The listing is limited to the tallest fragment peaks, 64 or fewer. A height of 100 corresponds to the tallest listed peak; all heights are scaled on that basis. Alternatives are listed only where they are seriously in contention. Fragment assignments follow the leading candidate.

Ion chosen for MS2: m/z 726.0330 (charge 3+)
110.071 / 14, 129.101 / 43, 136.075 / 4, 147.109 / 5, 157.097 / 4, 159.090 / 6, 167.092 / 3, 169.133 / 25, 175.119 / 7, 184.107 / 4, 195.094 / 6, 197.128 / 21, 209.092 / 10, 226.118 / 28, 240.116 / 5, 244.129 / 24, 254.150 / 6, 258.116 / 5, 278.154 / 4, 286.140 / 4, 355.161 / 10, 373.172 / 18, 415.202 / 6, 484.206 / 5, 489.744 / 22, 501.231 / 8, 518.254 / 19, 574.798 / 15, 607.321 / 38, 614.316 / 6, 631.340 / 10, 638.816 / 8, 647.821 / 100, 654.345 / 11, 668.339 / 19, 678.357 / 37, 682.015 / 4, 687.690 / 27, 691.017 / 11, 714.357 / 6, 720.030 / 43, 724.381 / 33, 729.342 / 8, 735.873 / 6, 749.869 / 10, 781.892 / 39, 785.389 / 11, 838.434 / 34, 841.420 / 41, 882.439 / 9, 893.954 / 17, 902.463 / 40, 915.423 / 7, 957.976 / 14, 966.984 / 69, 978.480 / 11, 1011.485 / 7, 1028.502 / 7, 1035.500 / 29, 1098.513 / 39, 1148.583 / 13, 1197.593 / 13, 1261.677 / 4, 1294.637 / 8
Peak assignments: [(175.119, "y1"), (607.321, "y5"), (678.357, "y6"), (841.420, "y7"), (978.480, "y8"), (489.744, "y8^2"), (1035.500, "y9"), (518.254, "y9^2"), (1148.583, "y10"), (574.798, "y10^2"), (1261.677, "y11"), (631.340, "y11^2"), (724.381, "y12^2"), (781.892, "y13^2"), (838.434, "y14^2"), (902.463, "y15^2"), (966.984, "y16^2"), (687.690, "y17^3"), (244.129, "b2"), (373.172, "b3"), (501.231, "b4"), (614.316, "b5"), (729.342, "b6"), (915.423, "b7"), (1028.502, "b8"), (668.339, "b11^2"), (749.869, "b12^2"), (785.389, "b13^2"), (893.954, "y15-NH3^2"), (957.976, "y16-H2O^2"), (226.118, "b2-H2O"), (355.161, "b3-H2O"), (484.206, "b4-NH3"), (1011.485, "b8-NH3"), (720.030, "prec-H2O^3"), (110.071, "imm. H"), (136.075, "imm. Y"), (159.090, "imm. W")]
Match: DKEQIDWLLGHYAPTYAR
Conf.: almost certain
Calculated monoisotopic mass: 2175.0749 Da | Precursor mass error: +1.0 ppm | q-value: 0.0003 | Order not shown by the fragments: P14-A17

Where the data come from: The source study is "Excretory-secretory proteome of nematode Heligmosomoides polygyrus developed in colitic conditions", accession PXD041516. Sample organism: Heligmosomoides polygyrus bakeri. Protein cleavage by trypsin. Instrument of acquisition: LTQ Orbitrap Elite.